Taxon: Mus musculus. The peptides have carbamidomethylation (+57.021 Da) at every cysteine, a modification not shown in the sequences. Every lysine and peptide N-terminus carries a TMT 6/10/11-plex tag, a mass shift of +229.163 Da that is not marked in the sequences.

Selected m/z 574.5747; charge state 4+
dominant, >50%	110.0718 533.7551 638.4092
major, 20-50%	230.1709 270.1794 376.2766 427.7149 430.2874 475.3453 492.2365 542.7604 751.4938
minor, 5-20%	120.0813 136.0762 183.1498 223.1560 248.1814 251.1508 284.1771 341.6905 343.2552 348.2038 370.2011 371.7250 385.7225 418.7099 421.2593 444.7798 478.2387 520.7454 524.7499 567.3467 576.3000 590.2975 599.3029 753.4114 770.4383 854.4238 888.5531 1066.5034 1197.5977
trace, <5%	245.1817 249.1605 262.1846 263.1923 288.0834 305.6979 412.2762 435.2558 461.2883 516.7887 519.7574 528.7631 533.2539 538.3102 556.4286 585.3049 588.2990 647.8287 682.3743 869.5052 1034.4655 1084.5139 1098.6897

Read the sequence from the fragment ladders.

Precursor (4+) at m/z 574.5747: neutral mass 2294.270 Da.

Take water plus a proton (19.018) as the start and read the y series from the C-terminus:
y1 376.2766: +357.2588 = K(+229.16)
y2 475.3453: +99.0687 = V
y3 638.4092: +163.0639 = Y
y4 751.4938: +113.0846 = L/I
y5 888.5531: +137.0593 = H
y7 1098.6897: +210.1366 = a gap that fits L/I + P (order open)
Intact peptide (MH+) less the final y ion: 1196.59 = an unread stretch

In the b series, reading runs from the N-terminus and begins at a proton (1.007):
b1 343.2552: +342.2479 = L/I with the terminal +229.16
b2 430.2874: +87.0322 = S
b3 567.3467: +137.0593 = H
b4 682.3743: +115.0276 = D
b6 854.4238: +172.0495 = a gap that fits D + G (order open)
b8 1084.5139: +230.0901 = a gap that fits E + T, or M + V (order open)
b9 1197.5977: +113.0838 = L/I

That gives LSHD[172.0495][230.0901]L[210.1366]HLYVK; these steps do not settle the rest. Mass does not tell L from I, so L stands for either.

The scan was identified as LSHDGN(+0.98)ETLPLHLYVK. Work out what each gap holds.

172.0495 = GN(+0.98) (calculated 172.048)
230.0901 = ET (calculated 230.090)
210.1366 = PL (calculated 210.137)
Total: 2294.268 Da calculated, 2294.270 Da from the precursor.

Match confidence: confident, 99%
Marked peaks: 110.0718 H immonium | 136.0762 Y immonium | 223.1560 int(LH-CO) | 230.1709 tag ion | 251.1508 int(LH) | 284.1771 b_3^2+ | 288.0834 int(DGN(+0.98)) | 341.6905 b_4^2+ | 343.2552 b_1 | 348.2038 int(PLH) | 370.2011 b_5^2+ | 376.2766 y_1 | 412.2762 b_2-H2O | 418.7099 b_6-H2O^2+ | 427.7149 b_6^2+ | 430.2874 b_2 | 444.7798 y_5^2+ | 461.2883 int(LPLH) | 475.3453 y_2 | 492.2365 b_7^2+ | 533.7551 b_8-H2O^2+ | 542.7604 b_8^2+ | 567.3467 b_3 | 590.2975 b_9-H2O^2+ | 599.3029 b_9^2+ | 638.4092 y_3 | 647.8287 b_10^2+ | 682.3743 b_4 | 751.4938 y_4 | 770.4383 y_11-NH3^2+ | 854.4238 b_6 | 888.5531 y_5 | 1066.5034 b_8-H2O | 1084.5139 b_8 | 1098.6897 y_7 | 1197.5977 b_9